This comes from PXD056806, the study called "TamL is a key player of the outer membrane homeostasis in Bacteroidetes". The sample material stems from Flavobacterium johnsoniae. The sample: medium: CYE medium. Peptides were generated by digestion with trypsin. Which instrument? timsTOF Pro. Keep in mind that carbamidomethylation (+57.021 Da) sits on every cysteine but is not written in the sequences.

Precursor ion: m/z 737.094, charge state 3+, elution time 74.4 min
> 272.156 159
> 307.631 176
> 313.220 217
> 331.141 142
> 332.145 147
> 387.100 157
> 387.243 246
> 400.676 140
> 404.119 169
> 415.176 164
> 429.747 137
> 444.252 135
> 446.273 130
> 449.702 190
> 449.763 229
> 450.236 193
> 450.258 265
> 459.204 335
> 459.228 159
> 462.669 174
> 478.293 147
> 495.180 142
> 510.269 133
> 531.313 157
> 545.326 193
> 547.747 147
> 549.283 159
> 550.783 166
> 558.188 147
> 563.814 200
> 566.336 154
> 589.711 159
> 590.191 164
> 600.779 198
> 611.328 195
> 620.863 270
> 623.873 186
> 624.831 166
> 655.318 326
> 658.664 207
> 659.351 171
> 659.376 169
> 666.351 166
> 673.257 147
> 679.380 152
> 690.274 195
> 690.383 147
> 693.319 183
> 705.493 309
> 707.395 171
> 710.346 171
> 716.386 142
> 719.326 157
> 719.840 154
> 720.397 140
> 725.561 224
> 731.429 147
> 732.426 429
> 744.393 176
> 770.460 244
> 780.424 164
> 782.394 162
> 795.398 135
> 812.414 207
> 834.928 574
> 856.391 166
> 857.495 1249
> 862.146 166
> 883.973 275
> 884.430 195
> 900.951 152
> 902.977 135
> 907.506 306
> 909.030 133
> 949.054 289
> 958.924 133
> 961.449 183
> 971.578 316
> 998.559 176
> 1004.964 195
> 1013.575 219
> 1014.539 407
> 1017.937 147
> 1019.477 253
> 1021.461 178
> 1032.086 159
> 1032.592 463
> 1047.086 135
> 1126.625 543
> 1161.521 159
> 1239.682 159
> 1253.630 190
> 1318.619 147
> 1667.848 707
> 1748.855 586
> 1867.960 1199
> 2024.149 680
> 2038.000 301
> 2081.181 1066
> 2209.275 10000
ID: KGPIFSNLILIDEINRAPAK
Chance of being right: 90%
Other possibilities: none
Modified residues: none
Calculated monoisotopic mass: 2208.2630 Da
Intensity explained: 45%
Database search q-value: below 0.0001
Measured neutral mass: 2208.260 Da
Stretches of unproven order: P3-I4, F5-N7, I11-D12, E13-A19
Matched peaks:
- 449.76: y8^2+
- 563.81: y10^2+
- 731.43: precursor-NH3^3+
- 744.39: b7
- 857.50: b8
- 907.51: y16^2+
- 1032.09: b19^2+
- 1032.59: y19-NH3^2+
- 1126.63: y10
- 1239.68: y11
- 2024.15: y18
- 2081.18: y19
- 2209.28: precursor